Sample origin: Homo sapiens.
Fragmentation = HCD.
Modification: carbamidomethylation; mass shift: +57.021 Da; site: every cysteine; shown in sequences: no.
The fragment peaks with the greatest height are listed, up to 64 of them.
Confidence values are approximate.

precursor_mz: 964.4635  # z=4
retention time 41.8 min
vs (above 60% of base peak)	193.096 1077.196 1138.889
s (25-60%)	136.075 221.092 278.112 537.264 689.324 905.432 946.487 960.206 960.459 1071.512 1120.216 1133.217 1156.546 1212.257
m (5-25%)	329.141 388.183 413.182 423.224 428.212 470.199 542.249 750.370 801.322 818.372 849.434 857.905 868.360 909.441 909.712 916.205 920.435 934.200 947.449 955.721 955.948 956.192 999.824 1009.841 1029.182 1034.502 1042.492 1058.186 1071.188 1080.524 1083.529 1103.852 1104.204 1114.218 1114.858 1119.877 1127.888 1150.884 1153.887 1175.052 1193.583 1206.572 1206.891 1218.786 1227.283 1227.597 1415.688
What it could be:
1) GYGYGQGAGTLSTDKGESLGIKHEEAPGHRPTTNPNAS - 90%
Formula: C163H252N50O59 | Share of listed intensity explained: 48% | Bonds covered: 10 of 37 | Organism: Homo sapiens | Order not shown by the fragments: G1-Y2, G9-L11, S12-K22, H23-N34, P35-S38
Explained peaks:
136.075 imm Y
193.096 a2
221.092 b2
278.112 b3
388.183 y4
857.905 y16^2
909.441 y36^4
960.206 p-NH3^4
960.459 p-NH3^4 isotope
1034.502 y30^3
1058.186 y31^3
1077.196 y32^3
1119.877 y33^3
1120.216 y33^3 isotope
1138.889 y34^3
1156.546 b34^3
1212.257 y36^3
1415.688 y27^2